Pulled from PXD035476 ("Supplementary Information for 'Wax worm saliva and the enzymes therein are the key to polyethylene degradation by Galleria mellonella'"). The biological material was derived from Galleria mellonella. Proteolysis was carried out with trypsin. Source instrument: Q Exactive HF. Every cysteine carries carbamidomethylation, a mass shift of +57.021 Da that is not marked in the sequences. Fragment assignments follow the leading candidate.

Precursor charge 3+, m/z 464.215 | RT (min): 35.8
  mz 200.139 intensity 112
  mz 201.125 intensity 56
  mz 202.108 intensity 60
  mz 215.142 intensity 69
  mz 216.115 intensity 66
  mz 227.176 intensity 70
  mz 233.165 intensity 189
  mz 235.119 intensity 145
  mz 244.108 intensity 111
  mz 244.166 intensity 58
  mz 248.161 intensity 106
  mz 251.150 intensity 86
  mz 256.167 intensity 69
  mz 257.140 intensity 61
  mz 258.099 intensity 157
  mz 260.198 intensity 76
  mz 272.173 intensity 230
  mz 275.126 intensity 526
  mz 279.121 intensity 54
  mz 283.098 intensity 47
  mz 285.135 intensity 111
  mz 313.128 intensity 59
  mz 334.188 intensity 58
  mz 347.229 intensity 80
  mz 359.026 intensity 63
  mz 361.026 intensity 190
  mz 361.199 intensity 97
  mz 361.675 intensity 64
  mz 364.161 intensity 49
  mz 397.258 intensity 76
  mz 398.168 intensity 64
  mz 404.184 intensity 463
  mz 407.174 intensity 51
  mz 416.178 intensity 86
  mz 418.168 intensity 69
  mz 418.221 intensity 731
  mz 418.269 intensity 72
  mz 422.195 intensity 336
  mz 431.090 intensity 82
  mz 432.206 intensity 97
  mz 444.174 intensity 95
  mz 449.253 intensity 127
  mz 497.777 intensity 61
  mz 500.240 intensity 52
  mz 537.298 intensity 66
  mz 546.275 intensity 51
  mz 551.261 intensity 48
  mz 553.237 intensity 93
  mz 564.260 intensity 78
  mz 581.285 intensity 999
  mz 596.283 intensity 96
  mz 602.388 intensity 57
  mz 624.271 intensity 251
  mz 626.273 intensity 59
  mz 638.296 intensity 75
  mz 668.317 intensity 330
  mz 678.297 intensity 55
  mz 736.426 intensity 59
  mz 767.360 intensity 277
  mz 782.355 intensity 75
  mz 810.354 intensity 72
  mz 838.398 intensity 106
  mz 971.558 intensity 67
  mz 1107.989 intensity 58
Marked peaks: 361.199 y2 +WR, 418.221 y3 +G, 581.285 y4 +Y, 767.360 y5 +W, 838.398 y6 +A, 275.126 b2 +HH, 422.195 b3 +F, 553.237 b4 +M, 624.271 b5 +A, 810.354 b6 +W, 564.260 y4-NH3, 404.184 b3-H2O, 782.355 a6, 216.115 int. GW-CO, 244.108 int. GW, 257.140 int. HF-CO, 285.135 int. HF, 407.174 int. WYG, 416.178 int. HFM
Rank 1: HHFMAWYGWR (confident)
Elemental formula: C68H83N19O12S; Theoretical neutral mass: 1389.6189 Da; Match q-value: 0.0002